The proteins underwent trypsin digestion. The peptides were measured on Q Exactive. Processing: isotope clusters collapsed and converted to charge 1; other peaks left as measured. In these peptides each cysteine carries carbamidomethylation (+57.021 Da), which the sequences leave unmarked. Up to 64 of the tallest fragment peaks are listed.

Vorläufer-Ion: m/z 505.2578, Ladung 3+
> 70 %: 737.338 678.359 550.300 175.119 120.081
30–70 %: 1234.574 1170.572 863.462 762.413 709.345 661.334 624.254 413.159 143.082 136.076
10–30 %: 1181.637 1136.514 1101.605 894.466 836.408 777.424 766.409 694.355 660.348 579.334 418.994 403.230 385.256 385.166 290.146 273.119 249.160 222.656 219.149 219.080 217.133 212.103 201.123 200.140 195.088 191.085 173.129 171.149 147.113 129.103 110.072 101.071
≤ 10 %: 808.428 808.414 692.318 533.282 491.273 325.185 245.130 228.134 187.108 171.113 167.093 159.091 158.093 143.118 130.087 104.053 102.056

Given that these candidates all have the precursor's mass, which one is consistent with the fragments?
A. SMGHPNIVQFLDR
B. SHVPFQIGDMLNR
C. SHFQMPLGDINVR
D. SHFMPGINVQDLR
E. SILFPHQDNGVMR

A, i.e. SMGHPNIVQFLDR.

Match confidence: firm
Peak assignments: 175.119 -> y1, 290.146 -> y2, 403.230 -> y3, 550.300 -> y4, 678.359 -> y5, 777.424 -> y6, 1101.605 -> y9, 219.080 -> b2, 413.159 -> b4, 624.254 -> b6, 737.338 -> b7, 836.408 -> b8, 158.093 -> y1-NH3, 273.119 -> y2-NH3, 660.348 -> y5-H2O, 661.334 -> y5-NH3, 191.085 -> a2, 385.166 -> a4, 709.345 -> a7, 808.414 -> a8, 167.093 -> internal-GH-CO, 195.088 -> internal-GH, 200.140 -> internal-NI-CO, 212.103 -> internal-PN, 228.134 -> internal-NI, 325.185 -> internal-PNI, 101.071 -> Q immonium, 104.053 -> M immonium, 110.072 -> H immonium, 120.081 -> F immonium